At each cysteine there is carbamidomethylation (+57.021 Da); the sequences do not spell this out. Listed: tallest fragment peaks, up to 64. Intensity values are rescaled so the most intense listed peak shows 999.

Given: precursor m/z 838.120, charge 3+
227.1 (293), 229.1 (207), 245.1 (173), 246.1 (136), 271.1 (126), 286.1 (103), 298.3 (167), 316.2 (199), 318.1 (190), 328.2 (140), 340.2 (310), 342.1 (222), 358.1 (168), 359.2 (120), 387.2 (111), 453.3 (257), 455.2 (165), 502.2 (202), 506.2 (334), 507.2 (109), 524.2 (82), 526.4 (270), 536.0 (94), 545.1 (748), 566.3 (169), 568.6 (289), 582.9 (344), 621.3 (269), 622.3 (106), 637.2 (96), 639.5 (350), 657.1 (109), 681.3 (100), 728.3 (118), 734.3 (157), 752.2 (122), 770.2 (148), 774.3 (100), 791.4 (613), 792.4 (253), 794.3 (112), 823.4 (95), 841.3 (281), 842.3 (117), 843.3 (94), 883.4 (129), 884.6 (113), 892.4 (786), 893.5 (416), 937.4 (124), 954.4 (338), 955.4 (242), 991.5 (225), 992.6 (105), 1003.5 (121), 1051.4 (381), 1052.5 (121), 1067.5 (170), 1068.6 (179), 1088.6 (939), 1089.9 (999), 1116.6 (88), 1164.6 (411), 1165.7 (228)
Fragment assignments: y2 +AR at 246.1; y3 +I at 359.2; y4 +F at 506.2; y5 +D at 621.3; y6 +L at 734.3; y7 +G at 791.4; y8 +T at 892.4; y9 +V at 991.5; y10 +P at 1088.6; y21^2 at 1164.6; b3 +ALM at 316.2; b4 +A at 387.2; b5 +D at 502.2; b7 +PE at 728.3; b8 +L at 841.3; b9 +L at 954.4; b10 +I at 1067.5; y3-NH3 at 342.1; b8-H2O at 823.4; b12-H2O^2 at 639.5; b20-H2O^2 at 1068.6; y4 isotope at 507.2; y5 isotope at 622.3; y7 isotope at 792.4; b8 isotope at 842.3; y8 isotope at 893.5; b9 isotope at 955.4; y9 isotope at 992.6
Best hit: ALMADPELLILDEPVTGLDFIAR - 99%
PTMs: none
Chemical formula: C114H186N26O35S
Explained intensity: 50%
Protein match: Uncharacterized ABC transporter ATP-binding protein YlmA (ylmA, O31723)
Residues: 155-177
Organism: Bacillus subtilis
Neutral mass: 2511.338 Da
Order taken from the database: A1-L2, P6-E7, L11-E13, A22-R23

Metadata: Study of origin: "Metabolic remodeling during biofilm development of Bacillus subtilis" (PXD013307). Species of origin: Bacillus subtilis subsp. subtilis NCIB 3610 = ATCC 6051 = DSM 10. Experimental condition: strain: NCIB 3610; material: pellicle biofilm cells; time: 28 h. The peptides result from digestion with trypsin. Ion dissociation was performed by HCD. Fragments were measured at unit resolution, so match them within 0.5 m/z.